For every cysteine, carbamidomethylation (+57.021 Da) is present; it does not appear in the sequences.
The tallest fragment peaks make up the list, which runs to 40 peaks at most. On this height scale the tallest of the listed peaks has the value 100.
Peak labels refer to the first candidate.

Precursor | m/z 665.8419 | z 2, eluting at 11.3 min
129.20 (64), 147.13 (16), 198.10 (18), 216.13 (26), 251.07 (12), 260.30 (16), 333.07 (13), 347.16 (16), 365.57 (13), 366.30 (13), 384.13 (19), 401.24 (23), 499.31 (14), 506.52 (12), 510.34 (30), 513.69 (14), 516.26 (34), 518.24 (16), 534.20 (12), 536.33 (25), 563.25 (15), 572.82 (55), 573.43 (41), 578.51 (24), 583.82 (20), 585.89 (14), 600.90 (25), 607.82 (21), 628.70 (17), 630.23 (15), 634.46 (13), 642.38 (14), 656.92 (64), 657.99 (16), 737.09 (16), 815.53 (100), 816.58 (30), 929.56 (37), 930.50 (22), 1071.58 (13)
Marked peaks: 815.53 y7 | 656.92 parent-H2O++ | 129.20 y1-H2O | 572.82 y10++ | 929.56 y8 | 516.26 b5 | 510.34 y4 | 816.58 y7 M+1 | 536.33 b10++ | 930.50 y8 M+1 | 384.13 b4-H2O | 147.13 y1 | 260.30 y2 | 347.16 y3 | 499.31 b5-NH3 | 1071.58 b10
Putative peptide: ADSKNPAHYSIK - 0.99
Formula: C58H91N17O19
Precursor error: +1.2 ppm
Intensity explained: 57%
Residues the ladder does not order: A1-D2, S3-K4, P6-H8

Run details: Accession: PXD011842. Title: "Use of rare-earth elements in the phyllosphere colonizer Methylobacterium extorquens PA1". Organism: Methylorubrum extorquens PA1. The sample: strain: PA1; material: bacterial cells; setting: in planta (Arabidopsis thaliana phyllosphere). The digest was prepared with trypsin. Fragmentation was carried out by HCD, with Orbitrap Fusion as the instrument. Fragments were measured at unit resolution, so match them within 0.5 m/z.